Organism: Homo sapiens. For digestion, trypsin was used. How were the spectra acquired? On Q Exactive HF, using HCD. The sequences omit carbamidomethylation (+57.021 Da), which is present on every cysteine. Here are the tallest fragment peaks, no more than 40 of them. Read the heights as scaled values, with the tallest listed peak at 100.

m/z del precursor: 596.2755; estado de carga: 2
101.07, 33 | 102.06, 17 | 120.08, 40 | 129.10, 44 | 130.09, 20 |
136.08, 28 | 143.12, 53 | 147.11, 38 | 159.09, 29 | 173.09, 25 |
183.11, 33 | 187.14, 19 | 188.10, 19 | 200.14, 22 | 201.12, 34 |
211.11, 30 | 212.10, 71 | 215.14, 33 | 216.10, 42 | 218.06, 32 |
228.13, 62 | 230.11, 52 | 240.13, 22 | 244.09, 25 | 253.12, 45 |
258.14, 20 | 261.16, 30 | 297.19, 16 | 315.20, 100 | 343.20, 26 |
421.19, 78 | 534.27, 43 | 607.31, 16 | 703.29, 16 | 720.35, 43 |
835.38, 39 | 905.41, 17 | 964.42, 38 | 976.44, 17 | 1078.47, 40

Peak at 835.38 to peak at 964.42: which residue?
The separation is 129.04, consistent with glutamate (E) at residue mass 129.04.

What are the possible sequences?
INEDWLCNK
Confidence in the match: near certain, 99%
Other candidates: none close

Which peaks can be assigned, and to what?
immonium E = 102.06, y_1-18 = 129.10, y_1-17 = 130.09, y_1 = 147.11, immonium W = 159.09, a_2 = 200.14, b_2-17 = 211.11, b_2 = 228.13, y_2 = 261.16, y_3 = 421.19, y_4 = 534.27, y_5 = 720.35, y_6 = 835.38, y_7 = 964.42, y_8 = 1078.47

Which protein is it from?
RNA-binding protein 10 (RBM10, P98175), residues 213 to 221.

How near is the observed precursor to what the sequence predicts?
From the calculated m/z, 596.2768, an error of -2.1 ppm follows.

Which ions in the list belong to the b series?
b2.

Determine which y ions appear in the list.
y1, y2, y3, y4, y5, y6, y7 and y8.